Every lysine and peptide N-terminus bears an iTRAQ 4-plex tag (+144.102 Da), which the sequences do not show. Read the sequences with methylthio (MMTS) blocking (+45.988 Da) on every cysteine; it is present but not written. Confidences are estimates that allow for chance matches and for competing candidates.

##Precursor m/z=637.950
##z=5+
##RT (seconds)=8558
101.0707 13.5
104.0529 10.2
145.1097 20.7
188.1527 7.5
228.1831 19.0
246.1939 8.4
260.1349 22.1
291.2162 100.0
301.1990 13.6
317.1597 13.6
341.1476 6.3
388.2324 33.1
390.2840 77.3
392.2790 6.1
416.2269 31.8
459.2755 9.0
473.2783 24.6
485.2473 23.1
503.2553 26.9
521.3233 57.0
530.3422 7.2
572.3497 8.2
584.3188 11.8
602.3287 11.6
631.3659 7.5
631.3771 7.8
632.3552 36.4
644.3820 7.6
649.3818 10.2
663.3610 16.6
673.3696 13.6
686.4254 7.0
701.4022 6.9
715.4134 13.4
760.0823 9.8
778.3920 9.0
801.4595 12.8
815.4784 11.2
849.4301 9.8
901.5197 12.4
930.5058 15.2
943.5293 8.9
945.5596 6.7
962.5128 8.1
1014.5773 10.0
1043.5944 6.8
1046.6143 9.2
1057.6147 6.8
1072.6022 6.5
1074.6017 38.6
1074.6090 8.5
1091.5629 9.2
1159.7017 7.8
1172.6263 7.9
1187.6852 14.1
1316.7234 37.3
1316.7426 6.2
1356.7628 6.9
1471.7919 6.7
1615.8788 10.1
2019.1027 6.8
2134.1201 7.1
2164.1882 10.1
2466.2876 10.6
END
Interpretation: DGVSVAKEIELADKFENMGAQMVK
Confidence: almost certain, 99%
Mods: only the fixed ones | Formula: C128[13C]12H233N33[15N]4O42S2 | Monoisotopic mass: 3184.6959 Da | Share of listed intensity explained: 71% | Cleavages seen: 19 of 23 | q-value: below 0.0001 | Observed mass: 3184.714 Da | Order not fixed by the main ion series: A12-D13, K14-E16, M18-G19
Labelled peaks:
291.2162	y1
390.2840	y2
521.3233	y3
1074.6017	b8
1316.7234	b10
632.3552	y4-NH3
388.2324	a3
416.2269	b3
503.2553	b4
473.2783	b7 2+
485.2473	b4-H2O
260.1349	b1
145.1097	cleaved tag
663.3610	internal-KFEN
1187.6852	b9
673.3696	b6
317.1597	b2
101.0707	imm. Q
715.4134	b11 2+
584.3188	b5-H2O
602.3287	b5
2466.2876	b19
649.3818	y4
104.0529	imm. M
1615.8788	b13
2164.1882	b16
760.0823	b17 3+
1046.6143	a8
572.3497	internal-VAKE
530.3422	internal-SVAK
945.5596	b7

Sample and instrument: The biological source of the sample is Acidithiobacillus ferrooxidans ATCC 53993. The study asks how the biomining acidophile Acidithiobacillus ferrooxidans ATCC 53993 copes with high cadmium concentrations. Cells grown without cadmium, cells adapted to 100 mM CdSO4 and cells given a 60 min shock in 75 mM CdSO4 were compared by iTRAQ 4-plex quantitative proteomics. The three labelled samples were pooled into one mix, which was injected three times as technical replicates. Enzyme: trypsin. Note that the instrument was TripleTOF 5600.